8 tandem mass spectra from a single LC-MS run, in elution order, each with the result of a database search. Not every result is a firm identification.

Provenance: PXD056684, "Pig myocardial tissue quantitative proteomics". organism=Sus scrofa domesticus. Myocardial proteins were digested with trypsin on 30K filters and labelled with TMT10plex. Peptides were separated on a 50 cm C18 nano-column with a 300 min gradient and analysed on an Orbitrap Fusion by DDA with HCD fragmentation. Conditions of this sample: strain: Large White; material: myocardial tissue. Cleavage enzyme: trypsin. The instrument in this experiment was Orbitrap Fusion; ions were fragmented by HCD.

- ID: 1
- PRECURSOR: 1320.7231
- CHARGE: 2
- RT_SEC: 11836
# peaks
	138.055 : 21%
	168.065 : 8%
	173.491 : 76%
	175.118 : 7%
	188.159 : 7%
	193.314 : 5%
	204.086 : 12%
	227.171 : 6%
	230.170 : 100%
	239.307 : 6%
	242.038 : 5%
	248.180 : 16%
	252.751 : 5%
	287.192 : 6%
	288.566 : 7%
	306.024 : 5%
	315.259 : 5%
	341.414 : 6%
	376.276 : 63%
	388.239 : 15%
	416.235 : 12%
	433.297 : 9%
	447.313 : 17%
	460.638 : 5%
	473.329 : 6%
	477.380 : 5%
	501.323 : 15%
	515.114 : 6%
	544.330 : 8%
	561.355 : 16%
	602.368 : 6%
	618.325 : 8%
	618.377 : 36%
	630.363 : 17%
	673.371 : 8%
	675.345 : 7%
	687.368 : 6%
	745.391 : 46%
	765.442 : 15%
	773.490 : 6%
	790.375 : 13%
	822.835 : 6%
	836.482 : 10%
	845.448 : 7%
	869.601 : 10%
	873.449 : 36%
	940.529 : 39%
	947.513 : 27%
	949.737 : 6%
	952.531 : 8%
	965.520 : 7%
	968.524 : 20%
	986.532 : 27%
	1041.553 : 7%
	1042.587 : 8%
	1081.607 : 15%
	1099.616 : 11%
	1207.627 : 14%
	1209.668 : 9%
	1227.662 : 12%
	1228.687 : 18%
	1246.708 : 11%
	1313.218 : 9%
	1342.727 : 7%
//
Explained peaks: none
Matches: no confident match

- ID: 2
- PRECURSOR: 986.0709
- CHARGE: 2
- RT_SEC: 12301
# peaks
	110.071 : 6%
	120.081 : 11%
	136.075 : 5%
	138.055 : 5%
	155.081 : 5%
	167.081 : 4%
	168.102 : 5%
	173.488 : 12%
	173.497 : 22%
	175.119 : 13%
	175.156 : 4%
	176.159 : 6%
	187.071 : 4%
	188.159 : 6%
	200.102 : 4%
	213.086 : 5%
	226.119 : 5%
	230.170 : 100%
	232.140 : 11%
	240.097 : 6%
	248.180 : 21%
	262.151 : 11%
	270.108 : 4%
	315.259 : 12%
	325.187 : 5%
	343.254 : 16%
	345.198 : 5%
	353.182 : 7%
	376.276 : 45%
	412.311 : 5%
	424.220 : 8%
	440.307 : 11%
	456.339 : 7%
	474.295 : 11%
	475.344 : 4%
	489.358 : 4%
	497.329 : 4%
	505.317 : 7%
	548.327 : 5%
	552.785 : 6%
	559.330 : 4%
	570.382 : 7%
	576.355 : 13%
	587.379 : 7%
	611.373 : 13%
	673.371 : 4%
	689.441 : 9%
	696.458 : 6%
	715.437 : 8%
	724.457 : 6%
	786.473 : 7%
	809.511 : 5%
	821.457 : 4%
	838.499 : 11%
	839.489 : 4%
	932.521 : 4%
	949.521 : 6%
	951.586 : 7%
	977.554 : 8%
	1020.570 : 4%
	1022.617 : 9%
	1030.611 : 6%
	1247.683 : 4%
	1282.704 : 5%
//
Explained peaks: tag ion at 230.170 | y1 at 376.276 | b4 at 611.373 | y3 at 576.355 | b6 at 838.499 | b2 at 440.307 | y4 at 689.441 | b8 at 1022.617 | precursor-NH3++ at 977.554 | y2 at 505.317 | b7 at 951.586 | a5 at 696.458 | b5 at 724.457 | y6 at 949.521 | b10 at 1282.704 | a2 at 412.311 | y3-NH3 at 559.330 | y9 at 1247.683 | b3 at 497.329 | y7 at 1020.570
Matches:
1. [TMT6plex]-PIGNINLAMEIAEK[TMT6plex] 98%
Theoretical neutral mass: 1970.1276 Da | Protein: Actinin alpha 2 (ACTN2, A0A8D1QD64) | Location: 208-221

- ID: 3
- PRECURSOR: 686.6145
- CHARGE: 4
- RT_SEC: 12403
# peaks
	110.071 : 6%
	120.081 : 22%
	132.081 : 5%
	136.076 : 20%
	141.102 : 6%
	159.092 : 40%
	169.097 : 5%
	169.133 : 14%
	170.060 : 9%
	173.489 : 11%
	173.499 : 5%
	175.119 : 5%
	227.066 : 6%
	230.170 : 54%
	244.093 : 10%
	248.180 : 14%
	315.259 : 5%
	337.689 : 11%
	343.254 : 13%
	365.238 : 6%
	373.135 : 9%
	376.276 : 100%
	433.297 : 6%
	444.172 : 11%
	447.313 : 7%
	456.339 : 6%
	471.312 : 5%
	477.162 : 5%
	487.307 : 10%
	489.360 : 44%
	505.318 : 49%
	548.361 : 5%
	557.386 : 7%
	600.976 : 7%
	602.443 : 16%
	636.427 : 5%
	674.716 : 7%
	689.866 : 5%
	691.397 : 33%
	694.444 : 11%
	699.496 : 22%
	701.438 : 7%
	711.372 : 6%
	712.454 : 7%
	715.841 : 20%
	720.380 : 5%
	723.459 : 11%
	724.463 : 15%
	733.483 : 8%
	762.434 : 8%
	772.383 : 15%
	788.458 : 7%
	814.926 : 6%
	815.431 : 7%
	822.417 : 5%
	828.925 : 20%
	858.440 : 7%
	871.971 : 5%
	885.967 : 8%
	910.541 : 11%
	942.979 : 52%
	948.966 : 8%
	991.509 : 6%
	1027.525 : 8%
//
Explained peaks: y1 at 376.276 | tag ion at 230.170 | b13++ at 942.979 | y2 at 505.318 | imm(W) at 159.092 | y3 at 691.397 | b9++ at 715.841 | b11++ at 828.925 | b10++ at 772.383 | b1 at 343.254 | y3-NH3++ at 337.689 | y2-H2O at 487.307 | y4 at 762.434 | b5 at 858.440 | internal-PA-CO at 141.102 | b14++ at 991.509 | a1 at 315.259 | internal-PA at 169.097 | b2 at 471.312
Matches:
1. [TMT6plex]-IQEEEWDRDLLLDPAWEK[TMT6plex] 99%
Theoretical neutral mass: 2742.4270 Da | Protein: Actinin alpha 2 (ACTN2, A0A8D1QD64) | Location: 21-38

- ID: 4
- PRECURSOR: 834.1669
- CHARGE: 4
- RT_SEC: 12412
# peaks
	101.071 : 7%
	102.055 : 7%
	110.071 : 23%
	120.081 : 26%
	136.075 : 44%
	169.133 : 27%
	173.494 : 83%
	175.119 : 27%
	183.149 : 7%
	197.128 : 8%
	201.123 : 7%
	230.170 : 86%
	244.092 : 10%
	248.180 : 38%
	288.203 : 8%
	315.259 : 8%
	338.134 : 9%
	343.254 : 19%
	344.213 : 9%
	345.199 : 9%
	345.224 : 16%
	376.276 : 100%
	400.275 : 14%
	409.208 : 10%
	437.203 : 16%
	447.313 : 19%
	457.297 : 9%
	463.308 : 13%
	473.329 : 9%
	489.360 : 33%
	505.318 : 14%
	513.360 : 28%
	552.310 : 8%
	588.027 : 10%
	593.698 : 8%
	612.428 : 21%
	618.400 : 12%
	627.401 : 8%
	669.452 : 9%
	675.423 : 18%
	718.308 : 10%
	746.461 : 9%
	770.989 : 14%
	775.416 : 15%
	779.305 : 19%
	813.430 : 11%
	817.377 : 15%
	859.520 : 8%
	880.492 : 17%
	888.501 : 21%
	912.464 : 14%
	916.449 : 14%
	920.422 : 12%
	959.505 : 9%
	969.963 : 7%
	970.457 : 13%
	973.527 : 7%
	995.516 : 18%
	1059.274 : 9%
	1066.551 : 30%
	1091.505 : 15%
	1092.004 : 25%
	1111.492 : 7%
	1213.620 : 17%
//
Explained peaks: y1 at 376.276 | tag ion at 230.170 | imm(Y) at 136.075 | y2 at 489.360 | b17++ 13C at 1092.004 | imm(H) at 110.071 | y4 at 675.423 | b17++ at 1091.505 | b5 at 817.377 | b6 at 916.449 | b15++ 13C at 970.457 | b14++ at 920.422 | y3 at 618.400 | b4 at 718.308 | y5 at 746.461 | imm(Q) at 101.071 | b15++ at 969.963 | imm(E) at 102.055
Matches:
1. [TMT6plex]-EEDDVVSEDLVHQDVQDLYEAGELK[TMT6plex] selected as M+1 90%
Theoretical neutral mass: 3331.6349 Da

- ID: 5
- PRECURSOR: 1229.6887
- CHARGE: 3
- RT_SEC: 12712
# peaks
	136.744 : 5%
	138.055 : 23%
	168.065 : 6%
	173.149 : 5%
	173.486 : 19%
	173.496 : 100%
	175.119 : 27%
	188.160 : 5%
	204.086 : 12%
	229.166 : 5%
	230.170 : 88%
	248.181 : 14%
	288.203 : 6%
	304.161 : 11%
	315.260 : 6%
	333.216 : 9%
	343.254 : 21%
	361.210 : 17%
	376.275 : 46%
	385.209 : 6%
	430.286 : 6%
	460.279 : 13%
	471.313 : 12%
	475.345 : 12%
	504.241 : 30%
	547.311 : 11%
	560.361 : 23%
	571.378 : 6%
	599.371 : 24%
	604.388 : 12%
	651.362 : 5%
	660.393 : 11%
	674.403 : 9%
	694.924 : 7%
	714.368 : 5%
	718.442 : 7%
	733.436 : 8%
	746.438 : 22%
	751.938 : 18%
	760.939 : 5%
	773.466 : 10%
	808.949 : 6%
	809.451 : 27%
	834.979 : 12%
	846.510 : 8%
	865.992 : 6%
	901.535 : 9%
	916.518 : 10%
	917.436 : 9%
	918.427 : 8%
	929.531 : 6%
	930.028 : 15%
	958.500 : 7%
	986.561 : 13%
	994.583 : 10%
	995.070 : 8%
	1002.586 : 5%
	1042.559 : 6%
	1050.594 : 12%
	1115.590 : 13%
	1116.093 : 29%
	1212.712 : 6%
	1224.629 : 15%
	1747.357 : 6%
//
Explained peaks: tag ion at 230.170 | y1 at 376.275 | b16++ 13C at 1116.093 | b3 at 599.371 | y3 at 560.361 | b4 at 746.438 | b1 at 343.254 | b16++ at 1115.590 | b2 at 471.313 | y6 at 901.535 | y4 at 674.403 | a4 at 718.442 | a3 at 571.378 | a1 at 315.260 | y7 at 1002.586
Matches:
1. [TMT6plex]-LQQFPGGSVDLQK[TMT6plex]EEN[Deamidated]GLGILTLNNPSK[TMT6plex] selected as M+2 70%
2. [TMT6plex]-LQQFPGGSVDLQ[Deamidated]K[TMT6plex]EENGLGILTLNNPSK[TMT6plex] selected as M+2 20%
Protein: Ethylmalonyl-CoA decarboxylase (ECHDC1, A0A4X1UC77) | Location: 46-73

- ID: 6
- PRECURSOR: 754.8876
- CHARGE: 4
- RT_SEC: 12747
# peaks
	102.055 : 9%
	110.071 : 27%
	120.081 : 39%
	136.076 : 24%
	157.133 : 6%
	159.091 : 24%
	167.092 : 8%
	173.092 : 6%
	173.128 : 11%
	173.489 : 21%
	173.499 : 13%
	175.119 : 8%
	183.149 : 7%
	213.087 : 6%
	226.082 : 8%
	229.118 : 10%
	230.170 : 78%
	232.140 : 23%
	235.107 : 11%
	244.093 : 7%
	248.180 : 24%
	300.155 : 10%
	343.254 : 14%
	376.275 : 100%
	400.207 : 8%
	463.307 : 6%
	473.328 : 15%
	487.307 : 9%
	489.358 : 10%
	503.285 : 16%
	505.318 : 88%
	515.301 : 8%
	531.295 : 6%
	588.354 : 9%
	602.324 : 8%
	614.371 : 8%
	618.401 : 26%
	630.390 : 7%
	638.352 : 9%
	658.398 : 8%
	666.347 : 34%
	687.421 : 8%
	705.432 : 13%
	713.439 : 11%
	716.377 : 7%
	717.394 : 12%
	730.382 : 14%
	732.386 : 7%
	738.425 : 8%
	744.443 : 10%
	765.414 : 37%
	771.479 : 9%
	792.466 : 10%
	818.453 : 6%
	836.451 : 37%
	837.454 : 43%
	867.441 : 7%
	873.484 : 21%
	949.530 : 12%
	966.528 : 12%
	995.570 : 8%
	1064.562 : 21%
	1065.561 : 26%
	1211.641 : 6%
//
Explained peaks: tag ion at 230.170 | imm(H) at 110.071 | imm(W) at 159.091 | y2 at 232.140 | b7 at 873.484 | a3 at 473.328 | y7 at 730.382 | b6 at 744.443 | imm(E) at 102.055 | b4 at 588.354 | y1 at 175.119 | b5 at 687.421 | y6 at 602.324 | y8 at 867.441 | b12++ at 732.386
Matches:
1. [TMT6plex]-TLGSVGEPINHEAWEWLHQVVGDGR selected as M+1 90%
Theoretical neutral mass: 3014.5202 Da

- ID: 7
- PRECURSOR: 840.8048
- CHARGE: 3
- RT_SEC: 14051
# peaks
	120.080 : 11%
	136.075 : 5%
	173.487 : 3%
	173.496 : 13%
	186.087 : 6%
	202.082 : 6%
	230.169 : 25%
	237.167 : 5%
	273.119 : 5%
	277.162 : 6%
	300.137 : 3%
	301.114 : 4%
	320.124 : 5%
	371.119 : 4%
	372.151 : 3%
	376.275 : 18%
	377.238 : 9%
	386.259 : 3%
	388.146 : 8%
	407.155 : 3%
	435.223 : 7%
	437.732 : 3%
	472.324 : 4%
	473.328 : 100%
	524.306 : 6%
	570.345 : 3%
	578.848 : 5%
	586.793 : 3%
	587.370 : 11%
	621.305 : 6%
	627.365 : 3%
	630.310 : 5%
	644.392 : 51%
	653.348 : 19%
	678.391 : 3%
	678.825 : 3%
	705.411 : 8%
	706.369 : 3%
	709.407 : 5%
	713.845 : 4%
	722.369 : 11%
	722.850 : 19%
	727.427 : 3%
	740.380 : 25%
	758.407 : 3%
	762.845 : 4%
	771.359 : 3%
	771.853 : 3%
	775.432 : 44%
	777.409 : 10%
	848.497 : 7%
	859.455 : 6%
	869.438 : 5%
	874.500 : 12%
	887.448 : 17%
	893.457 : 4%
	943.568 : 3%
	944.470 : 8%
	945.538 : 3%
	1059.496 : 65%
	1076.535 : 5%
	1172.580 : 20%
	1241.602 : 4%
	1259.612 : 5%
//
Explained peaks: tag ion at 230.169 | y1 at 376.275 | imm(F) at 120.080 | b1 at 377.238 | b4 at 705.411
Matches:
1. [TMT6plex]-FLSQPFQVAEVFTGH[Carbamidomethyl]LGK[TMT6plex] 25%

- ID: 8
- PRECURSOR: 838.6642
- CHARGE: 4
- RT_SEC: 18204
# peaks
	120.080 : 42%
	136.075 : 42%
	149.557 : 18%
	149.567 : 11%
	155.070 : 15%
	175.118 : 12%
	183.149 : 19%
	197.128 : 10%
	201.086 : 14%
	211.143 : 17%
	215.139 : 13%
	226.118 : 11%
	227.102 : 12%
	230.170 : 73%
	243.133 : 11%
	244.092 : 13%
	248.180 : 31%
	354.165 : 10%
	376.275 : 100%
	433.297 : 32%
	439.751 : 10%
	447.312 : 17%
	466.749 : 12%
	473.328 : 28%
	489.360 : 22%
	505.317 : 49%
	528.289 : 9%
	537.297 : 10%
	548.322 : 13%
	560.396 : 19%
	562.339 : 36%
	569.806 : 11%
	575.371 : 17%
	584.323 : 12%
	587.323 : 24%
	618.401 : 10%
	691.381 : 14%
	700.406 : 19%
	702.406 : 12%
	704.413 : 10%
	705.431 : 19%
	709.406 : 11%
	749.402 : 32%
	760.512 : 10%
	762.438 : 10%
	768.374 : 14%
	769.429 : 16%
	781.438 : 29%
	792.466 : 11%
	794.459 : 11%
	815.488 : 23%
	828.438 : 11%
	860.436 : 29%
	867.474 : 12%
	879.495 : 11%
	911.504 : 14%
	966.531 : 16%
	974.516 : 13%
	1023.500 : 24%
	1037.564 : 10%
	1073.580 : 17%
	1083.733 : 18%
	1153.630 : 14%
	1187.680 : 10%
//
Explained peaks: y1 at 376.275 | tag ion at 230.170 | y2 at 505.317 | imm(Y) at 136.075 | imm(F) at 120.080 | b4 at 860.436 | b2 at 587.323 | b5 at 1023.500 | y4 at 705.431 | b3 at 700.406 | y7 at 966.531 | y5 at 792.466 | y6 at 879.495 | y8 at 1037.564 | y3 at 618.401
Matches:
1. [TMT6plex]-EK[Succinyl]LC[Carbamidomethyl]YVALDFENEMATAASSSSLEK[TMT6plex] 90%
Theoretical neutral mass: 3350.6304 Da